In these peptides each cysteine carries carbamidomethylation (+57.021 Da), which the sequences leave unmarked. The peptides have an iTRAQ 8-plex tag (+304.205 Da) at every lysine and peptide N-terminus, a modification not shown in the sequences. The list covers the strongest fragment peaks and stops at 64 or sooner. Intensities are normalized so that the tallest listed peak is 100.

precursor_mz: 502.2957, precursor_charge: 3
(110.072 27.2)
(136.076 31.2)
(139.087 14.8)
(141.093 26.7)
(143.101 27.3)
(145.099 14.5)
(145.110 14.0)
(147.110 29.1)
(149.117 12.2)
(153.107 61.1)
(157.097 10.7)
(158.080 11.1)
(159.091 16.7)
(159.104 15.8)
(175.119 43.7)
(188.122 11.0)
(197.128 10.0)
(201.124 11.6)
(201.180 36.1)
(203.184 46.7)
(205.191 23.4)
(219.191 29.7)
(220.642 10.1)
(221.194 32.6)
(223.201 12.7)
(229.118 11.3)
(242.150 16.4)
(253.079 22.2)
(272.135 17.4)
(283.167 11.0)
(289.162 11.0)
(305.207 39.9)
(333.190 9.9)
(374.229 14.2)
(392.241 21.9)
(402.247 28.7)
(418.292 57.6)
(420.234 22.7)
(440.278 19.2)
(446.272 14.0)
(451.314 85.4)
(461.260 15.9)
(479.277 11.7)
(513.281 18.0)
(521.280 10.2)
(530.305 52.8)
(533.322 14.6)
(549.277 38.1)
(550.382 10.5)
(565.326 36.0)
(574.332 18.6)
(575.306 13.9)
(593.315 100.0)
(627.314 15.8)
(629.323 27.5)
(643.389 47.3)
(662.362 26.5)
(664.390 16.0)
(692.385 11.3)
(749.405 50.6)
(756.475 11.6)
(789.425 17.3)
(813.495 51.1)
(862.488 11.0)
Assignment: SSNVGLIQLNR (99%)
PTMs: only the fixed ones
Molecular formula: C57[13C]7H113N20[15N]O20
Theoretical neutral mass: 1503.8676 Da
Share of listed intensity explained: 35%
Order taken from the database: none
Peak labels: 175.119 = y1, 289.162 = y2, 402.247 = y3, 530.305 = y4, 643.389 = y5, 756.475 = y6, 813.495 = y7, 392.241 = b1, 479.277 = b2, 593.315 = b3, 692.385 = b4, 749.405 = b5, 862.488 = b6, 272.135 = y2-NH3, 513.281 = y4-NH3, 461.260 = b2-H2O, 575.306 = b3-H2O, 565.326 = a3, 664.390 = a4

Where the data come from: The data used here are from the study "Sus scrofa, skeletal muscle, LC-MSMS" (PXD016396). Species sampled: Sus scrofa domesticus. Conditions of this sample: run type: fraction series; strain: Duroc x Landrace x Large White crossbred; material: longissimus dorsi skeletal muscle; multiplexed diets: control (1.31% lysine), lysine deficiency (0.83% lysine), lysine rescue, pooled reference; fraction: 10. Digestion protease: trypsin. MS instrument: Orbitrap Fusion | fragmentation: HCD.